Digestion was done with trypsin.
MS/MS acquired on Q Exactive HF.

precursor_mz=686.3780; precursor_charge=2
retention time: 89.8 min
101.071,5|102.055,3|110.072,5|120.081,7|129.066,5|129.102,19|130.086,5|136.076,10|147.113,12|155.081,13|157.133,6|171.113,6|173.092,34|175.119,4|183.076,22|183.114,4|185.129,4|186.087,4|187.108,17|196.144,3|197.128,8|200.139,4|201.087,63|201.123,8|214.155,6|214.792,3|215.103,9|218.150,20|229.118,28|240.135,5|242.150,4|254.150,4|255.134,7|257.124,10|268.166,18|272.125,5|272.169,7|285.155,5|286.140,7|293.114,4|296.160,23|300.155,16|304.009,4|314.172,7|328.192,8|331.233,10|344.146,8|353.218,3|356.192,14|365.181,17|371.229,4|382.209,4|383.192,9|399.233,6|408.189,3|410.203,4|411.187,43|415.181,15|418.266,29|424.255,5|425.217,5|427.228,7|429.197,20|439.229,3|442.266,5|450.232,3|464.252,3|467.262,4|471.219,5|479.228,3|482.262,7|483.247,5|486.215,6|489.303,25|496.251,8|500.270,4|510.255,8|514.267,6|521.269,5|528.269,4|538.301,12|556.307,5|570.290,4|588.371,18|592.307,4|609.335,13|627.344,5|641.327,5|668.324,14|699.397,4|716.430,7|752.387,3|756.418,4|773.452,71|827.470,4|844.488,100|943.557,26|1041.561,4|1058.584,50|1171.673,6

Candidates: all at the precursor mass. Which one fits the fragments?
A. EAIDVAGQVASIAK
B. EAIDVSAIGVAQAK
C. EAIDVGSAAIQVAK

A
For the b and y ions, the match counts are 16 for A, 10 for B and 10 for C.

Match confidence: 0.99
Labelled peaks: 147.113 is y1 +K, 218.150 is y2 +A, 331.233 is y3 +I, 418.266 is y4 +S, 489.303 is y5 +A, 588.371 is y6 +V, 716.430 is y7 +Q, 773.452 is y8 +G, 844.488 is y9 +A, 943.557 is y10 +V, 1058.584 is y11 +D, 1171.673 is y12 +I, 201.087 is b2 +EA, 314.172 is b3 +I, 429.197 is b4 +D, 528.269 is b5 +V, 129.102 is y1-H2O, 130.086 is y1-NH3, 200.139 is y2-H2O, 201.123 is y2-NH3, 699.397 is y7-NH3, 756.418 is y8-NH3, 827.470 is y9-NH3, 1041.561 is y11-NH3, 183.076 is b2-H2O, 296.160 is b3-H2O, 411.187 is b4-H2O, 510.255 is b5-H2O, 102.055 is a1, 173.092 is a2, 500.270 is a5, 129.066 is internal AG, 157.133 is internal AI-CO, 171.113 is internal VA, 185.129 is internal AI, 186.087 is internal GQ, 187.108 is internal DV-CO, 215.103 is internal DV, 229.118 is internal ID, 257.124 is internal AGQ, 285.155 is internal GQV, 286.140 is internal DVA, 300.155 is internal AID, 356.192 is internal VAGQ, 371.229 is internal VASI, 101.071 is Imm-Q